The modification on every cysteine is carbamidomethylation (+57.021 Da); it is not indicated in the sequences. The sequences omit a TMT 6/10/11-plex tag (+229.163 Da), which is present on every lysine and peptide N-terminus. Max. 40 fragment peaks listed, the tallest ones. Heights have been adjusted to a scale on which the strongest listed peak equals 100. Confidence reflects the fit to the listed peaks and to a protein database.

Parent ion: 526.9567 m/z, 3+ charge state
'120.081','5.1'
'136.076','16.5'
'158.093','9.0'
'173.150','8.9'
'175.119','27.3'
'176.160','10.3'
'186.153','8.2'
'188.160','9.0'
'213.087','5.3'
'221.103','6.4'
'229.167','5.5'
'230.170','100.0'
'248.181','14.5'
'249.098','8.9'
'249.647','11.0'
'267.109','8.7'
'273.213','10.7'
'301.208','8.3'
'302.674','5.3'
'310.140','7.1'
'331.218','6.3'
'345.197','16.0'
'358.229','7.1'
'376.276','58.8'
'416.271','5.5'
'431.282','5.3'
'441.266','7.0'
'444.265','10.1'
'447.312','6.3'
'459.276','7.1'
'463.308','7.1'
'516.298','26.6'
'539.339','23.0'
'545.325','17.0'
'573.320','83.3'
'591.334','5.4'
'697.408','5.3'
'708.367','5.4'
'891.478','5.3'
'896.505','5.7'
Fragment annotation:
| m/z | ion |
|---|---|
| 376.28 | y1+ +K |
| 539.34 | y2+ +Y |
| 697.41 | y4+ +GT |
| 301.21 | b1+ +A |
| 358.23 | b2+ +G |
| 459.28 | b3+ +T |
| 516.30 | b4+ +G |
| 573.32 | b5+ +G |
| 891.48 | y6-H2O+ |
| 441.27 | b3-H2O+ |
| 273.21 | a1+ |
| 431.28 | a3+ |
| 545.33 | a5+ |
| 213.09 | internal-PD |
| 310.14 | internal-PPD |
| 136.08 | imm Y |
| 230.17 | cleaved tag |
Likeliest peptide: AGTGGPPDGTYK
Assignment confidence: 99%
Alternative assignments: none
Elemental formula: C64[13C]8H113N15[15N]2O22
Theoretical neutral mass: 1577.8455 Da
Precursor error: +1.7 ppm
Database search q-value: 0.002
Source protein: Peptidyl-prolyl cis-trans isomerase (EMIHUDRAFT_414143, R1E946)
Position in protein: 69-80
Measured neutral mass: 1577.848 Da
Residues whose order the peaks leave open: P6-D8, G9-T10

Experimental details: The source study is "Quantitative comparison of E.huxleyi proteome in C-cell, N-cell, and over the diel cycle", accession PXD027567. Sample species: Emiliania huxleyi. Proteolytic enzyme: trypsin. Fragmentation: HCD; instrument: Q Exactive HF.